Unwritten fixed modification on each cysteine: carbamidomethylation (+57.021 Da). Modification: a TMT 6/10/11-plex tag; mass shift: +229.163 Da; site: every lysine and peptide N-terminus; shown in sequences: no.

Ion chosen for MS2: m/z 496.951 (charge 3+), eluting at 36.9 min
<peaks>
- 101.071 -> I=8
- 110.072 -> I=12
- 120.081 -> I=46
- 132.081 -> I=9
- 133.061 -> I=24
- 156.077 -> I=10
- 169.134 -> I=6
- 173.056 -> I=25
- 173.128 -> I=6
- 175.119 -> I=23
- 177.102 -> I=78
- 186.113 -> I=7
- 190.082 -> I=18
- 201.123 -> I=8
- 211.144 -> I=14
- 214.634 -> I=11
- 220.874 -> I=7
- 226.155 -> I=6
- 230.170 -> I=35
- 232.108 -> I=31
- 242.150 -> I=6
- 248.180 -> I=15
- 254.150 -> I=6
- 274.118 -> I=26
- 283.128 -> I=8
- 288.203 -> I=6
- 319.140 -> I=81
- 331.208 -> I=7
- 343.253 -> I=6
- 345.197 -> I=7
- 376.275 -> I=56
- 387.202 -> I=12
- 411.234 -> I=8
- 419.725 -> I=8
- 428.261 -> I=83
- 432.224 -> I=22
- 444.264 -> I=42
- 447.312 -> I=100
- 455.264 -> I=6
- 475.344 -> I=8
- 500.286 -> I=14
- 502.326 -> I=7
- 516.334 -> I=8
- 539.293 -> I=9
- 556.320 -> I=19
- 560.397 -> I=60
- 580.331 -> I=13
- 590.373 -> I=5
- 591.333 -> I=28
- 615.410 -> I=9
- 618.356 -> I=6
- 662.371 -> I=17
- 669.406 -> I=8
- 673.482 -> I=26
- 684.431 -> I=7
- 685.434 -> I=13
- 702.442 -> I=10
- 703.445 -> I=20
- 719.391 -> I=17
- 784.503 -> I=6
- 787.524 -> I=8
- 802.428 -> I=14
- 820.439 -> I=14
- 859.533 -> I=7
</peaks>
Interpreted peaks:
y1 +R	175.12
y3 +GV	331.21
y4 +P	428.26
y4^2+	214.63
y5 +Q	556.32
y6 +L	669.41
b1 +D	345.20
b2 +V	444.26
b3 +F	591.33
b4 +A	662.37
b5 +G	719.39
b6 +T	820.44
y4-NH3	411.23
y5-NH3	539.29
b6-H2O	802.43
int PGV	254.15
Q immonium	101.07
F immonium	120.08
cleaved tag	230.17
Putative peptide: DVFAGTLQPGVR (99%)
PTMs: only the fixed ones
Monoisotopic mass: 1487.8299 Da
Cleavages seen: 10 of 11
Organism: Oceanidesulfovibrio marinus
Neutral mass: 1487.831 Da
Order not fixed by the main ion series: G10-V11

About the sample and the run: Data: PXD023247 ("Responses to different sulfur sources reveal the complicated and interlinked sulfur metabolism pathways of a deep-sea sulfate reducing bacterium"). The material is from Oceanidesulfovibrio marinus. Conditions of this sample: run type: fraction series; strain: CS1; material: cells. The peptides result from digestion with trypsin. MS2 spectra: HCD, acquired on Q Exactive Plus.